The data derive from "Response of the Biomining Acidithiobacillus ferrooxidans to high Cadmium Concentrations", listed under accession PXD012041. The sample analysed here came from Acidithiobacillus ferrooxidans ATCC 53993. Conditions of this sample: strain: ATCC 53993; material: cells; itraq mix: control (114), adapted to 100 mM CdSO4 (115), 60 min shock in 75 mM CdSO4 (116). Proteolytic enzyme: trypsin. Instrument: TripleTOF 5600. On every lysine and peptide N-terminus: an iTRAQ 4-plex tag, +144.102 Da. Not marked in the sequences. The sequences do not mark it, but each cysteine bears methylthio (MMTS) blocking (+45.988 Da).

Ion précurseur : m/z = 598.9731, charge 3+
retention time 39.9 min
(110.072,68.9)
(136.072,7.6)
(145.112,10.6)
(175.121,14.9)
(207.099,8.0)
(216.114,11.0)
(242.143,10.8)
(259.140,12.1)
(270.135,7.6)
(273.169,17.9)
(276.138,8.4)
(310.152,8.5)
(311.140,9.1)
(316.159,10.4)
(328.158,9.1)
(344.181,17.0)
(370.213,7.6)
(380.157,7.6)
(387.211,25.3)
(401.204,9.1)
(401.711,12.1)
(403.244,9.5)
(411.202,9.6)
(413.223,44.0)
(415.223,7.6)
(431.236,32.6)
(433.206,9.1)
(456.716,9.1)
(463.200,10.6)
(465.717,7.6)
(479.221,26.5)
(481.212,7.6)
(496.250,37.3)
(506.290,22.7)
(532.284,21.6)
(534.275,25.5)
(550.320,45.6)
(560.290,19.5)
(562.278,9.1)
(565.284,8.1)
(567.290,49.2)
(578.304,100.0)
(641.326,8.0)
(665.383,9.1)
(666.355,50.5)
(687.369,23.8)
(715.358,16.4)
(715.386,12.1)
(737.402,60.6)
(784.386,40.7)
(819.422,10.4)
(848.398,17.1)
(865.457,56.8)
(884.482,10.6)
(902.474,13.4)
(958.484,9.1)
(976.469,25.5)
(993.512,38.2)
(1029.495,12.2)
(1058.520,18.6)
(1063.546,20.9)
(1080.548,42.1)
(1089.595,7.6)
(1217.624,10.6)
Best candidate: QGTFHSQQAVAYGTR
ID confidence: 99%
Modified residues: only the fixed ones
Molecular formula: C75[13C]3H119N24[15N]O24
Precursor mass error: +2.4 ppm
Bond coverage: 11 of 14
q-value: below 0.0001
Source protein: Succinate--CoA ligase [ADP-forming] subunit alpha (sucD, A0A2W1K6E0)
Protein's organism: Acidithiobacillus ferrooxidans
Residues whose order the peaks leave open: G2-T3, Y12-T14
Assigned peaks: imm H at 110.072; intact tag at 145.112; y(1) at 175.121; y(2)-NH3 at 259.140; b(1) at 273.169; y(3)-NH3 at 316.159; a(3) at 403.244; b(3)-H2O at 413.223; b(3) at 431.236; y(4)-NH3 at 479.221; y(4) at 496.250; b(4)-H2O at 560.290; b(9)^2+ at 565.284; y(5) at 567.290; b(4) at 578.304; b(11)-H2O^2+ at 641.326; y(6) at 666.355; a(5) at 687.369; b(5) at 715.358; y(7) at 737.402; b(6)-H2O at 784.386; y(8) at 865.457; y(9)-NH3 at 976.469; y(9) at 993.512; b(8) at 1058.520; y(10) at 1080.548; y(11) at 1217.624